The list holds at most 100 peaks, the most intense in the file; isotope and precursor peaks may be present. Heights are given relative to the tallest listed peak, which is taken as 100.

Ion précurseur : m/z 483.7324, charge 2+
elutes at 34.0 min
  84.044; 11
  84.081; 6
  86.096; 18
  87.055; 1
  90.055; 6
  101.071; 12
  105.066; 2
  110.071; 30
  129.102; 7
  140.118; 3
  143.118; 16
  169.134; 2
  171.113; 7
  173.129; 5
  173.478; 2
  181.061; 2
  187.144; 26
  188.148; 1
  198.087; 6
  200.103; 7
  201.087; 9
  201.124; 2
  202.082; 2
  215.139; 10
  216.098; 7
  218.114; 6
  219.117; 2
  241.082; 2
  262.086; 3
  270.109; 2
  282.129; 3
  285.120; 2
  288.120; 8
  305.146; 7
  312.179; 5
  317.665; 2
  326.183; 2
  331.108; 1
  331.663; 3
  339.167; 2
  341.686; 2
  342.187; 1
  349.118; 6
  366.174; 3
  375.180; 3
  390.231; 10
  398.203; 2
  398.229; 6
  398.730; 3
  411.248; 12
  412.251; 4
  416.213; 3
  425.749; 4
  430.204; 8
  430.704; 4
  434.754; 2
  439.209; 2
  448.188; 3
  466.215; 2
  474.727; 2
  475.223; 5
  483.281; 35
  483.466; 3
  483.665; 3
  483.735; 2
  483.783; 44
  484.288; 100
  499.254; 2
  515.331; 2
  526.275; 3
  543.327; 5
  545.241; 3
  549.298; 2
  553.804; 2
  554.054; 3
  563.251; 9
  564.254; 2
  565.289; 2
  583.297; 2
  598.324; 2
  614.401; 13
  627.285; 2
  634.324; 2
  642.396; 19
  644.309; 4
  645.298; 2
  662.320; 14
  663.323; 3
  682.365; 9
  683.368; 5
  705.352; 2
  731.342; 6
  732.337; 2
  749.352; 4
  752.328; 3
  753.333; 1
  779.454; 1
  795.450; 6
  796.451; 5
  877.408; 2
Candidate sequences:
- TLSNM[+15.9949]VSQA | 99%
Mods: oxidation on M5 | Chemical formula: C38H67N11O16S | Precursor mass error: +1.5 ppm | Intensity explained: 31% | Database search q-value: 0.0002 | Source protein: Tyrosine-protein phosphatase non-receptor type 13 (PTPN13, Q12923) | Organism: Homo sapiens | Neutral mass: 965.450 Da | Order not shown by the fragments: T1-L2, S3-N4
Explained peaks:
84.044 imm Q-NH3
86.096 imm L/I
87.055 imm N
90.055 y1
101.071 imm Q
187.144 a2
188.148 a2 M+1
200.103 y2-H2O
201.087 y2-NH3
215.139 b2
218.114 y2
219.117 y2 M+1
288.120 y3-NH3
305.146 y3
331.108 SNM[+15.9949]-H2O internal
349.118 SNM[+15.9949] internal
398.203 b4-H2O
416.213 b4
448.188 SNM[+15.9949]V internal
474.727 parent-H2O^2+
475.223 parent-NH3^2+
483.735 parent^2+
499.254 b5-CH4SO
545.241 b5-H2O
563.251 b5
564.254 b5 M+1
598.324 b6-CH4SO
634.324 a6
644.309 b6-H2O
645.298 b6-NH3
662.320 b6
663.323 b6 M+1
731.342 b7-H2O
749.352 b7
752.328 y7
753.333 y7 M+1
877.408 b8
Probably co-isolated: RLVSSVHAV (2+, m/z 484.29): y3 326.183, b5 543.327, b6 642.396, b7 779.454

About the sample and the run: This one is from Homo sapiens. Conditions of this sample: run type: fraction series; strain: SK-N-MC expressing HLA-A*02:01; material: cells; health: Ewing sarcoma; treatment: interferon gamma; dose: 100 IU/mL; time: 24 h; extract: HLA class I peptides (bb7.2 immunoprecipitation); fraction: 4. There was no protease digestion in this experiment. Instrument used: Orbitrap Fusion. Fragmentation used: HCD.